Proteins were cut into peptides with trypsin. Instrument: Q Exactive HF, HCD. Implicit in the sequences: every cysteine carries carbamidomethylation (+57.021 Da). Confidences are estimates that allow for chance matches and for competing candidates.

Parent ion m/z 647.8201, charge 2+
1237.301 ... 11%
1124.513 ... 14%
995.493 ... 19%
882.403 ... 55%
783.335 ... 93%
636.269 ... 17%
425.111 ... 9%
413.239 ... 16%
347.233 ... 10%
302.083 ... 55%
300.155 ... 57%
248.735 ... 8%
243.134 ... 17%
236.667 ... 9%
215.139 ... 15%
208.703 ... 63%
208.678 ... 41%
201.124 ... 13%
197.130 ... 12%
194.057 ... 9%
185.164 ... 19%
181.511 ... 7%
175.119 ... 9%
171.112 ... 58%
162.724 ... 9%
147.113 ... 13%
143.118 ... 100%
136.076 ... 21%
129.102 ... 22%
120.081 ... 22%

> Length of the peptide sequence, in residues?
A total of 11 residues.

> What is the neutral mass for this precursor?
The calculation (m/z − 1.00728) × 2 returns 1293.626 Da.

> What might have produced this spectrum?
GIELVFNDMEK [secure]

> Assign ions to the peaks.
143.118 a2
783.335 y6
171.112 b2
300.155 b3
882.403 y7
120.081 immonium F
129.102 y1-H2O
995.493 y8
243.134 internal IE
636.269 y5
413.239 b4
215.139 internal IE-CO
1124.513 y9
147.113 y1

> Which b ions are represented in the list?
b2, b3 and b4.